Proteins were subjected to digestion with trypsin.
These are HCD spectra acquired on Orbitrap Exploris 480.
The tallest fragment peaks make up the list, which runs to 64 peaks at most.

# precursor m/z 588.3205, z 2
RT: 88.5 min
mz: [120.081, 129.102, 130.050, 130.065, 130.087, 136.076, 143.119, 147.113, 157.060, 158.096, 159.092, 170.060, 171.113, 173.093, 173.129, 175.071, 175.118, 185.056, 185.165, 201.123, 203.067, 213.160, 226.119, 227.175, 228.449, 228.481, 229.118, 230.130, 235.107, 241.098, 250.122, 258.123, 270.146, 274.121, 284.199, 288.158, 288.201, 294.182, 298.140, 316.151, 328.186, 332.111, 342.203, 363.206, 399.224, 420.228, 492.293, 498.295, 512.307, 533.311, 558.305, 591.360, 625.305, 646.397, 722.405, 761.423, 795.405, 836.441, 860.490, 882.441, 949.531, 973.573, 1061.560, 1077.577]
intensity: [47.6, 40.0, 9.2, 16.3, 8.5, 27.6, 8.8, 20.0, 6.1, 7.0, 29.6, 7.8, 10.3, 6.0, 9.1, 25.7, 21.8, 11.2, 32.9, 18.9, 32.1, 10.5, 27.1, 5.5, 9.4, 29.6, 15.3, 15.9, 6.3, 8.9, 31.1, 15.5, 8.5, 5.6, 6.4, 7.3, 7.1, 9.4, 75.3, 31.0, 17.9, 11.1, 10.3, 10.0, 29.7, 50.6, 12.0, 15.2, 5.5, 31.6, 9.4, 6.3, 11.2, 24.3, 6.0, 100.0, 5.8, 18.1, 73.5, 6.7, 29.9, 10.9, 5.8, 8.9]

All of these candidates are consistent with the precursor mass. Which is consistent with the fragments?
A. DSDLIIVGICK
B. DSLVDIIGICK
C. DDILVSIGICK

Option B.

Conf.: 99%
Marked peaks:
147.113 → y1 +K
250.122 → y2 +C
363.206 → y3 +I
420.228 → y4 +G
533.311 → y5 +I
646.397 → y6 +I
761.423 → y7 +D
860.490 → y8 +V
973.573 → y9 +L
203.067 → b2 +DS
316.151 → b3 +L
129.102 → y1-H2O
130.087 → y1-NH3
185.056 → b2-H2O
298.140 → b3-H2O
175.071 → a2
288.158 → a3
143.119 → int(IG-CO)
171.113 → int(IG)
173.129 → int(SL-CO)
185.165 → int(LV-CO)
201.123 → int(SL)
213.160 → int(LV)
227.175 → int(II)
229.118 → int(DI)
274.121 → int(GIC)
284.199 → int(IIG)
328.186 → int(LVD)
342.203 → int(DII)
399.224 → int(DIIG)